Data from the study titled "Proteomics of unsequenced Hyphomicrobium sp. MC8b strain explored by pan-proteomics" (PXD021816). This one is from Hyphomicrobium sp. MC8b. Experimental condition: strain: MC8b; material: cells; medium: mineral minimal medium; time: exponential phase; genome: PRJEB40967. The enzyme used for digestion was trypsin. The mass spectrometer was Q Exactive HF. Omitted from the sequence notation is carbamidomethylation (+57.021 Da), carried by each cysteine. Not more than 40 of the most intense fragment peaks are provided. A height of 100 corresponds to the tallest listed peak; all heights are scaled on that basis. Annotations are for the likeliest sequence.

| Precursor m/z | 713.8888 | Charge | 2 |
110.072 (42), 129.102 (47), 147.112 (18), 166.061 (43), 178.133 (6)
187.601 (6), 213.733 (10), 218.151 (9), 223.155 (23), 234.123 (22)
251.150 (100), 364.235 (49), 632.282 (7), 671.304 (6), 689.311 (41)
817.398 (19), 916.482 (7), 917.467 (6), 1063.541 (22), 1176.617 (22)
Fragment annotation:
b2: 251.150
b3: 364.235
y1-H2O: 129.102
Imm-H: 110.072
y7: 689.311
a2: 223.155
y11: 1176.617
y10: 1063.541
y8: 817.398
y1: 147.112
y2: 218.151
y9: 916.482
y6: 632.282
y7-H2O: 671.304
Proposed sequence: IHLFVKGPDSDAK (confidence 99%)
PTMs: none
Formula: C65H103N17O19
Monoisotopic mass: 1425.7616 Da
Precursor error: +1.0 ppm
Explained intensity: 82%
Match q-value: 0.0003
Observed mass: 1425.763 Da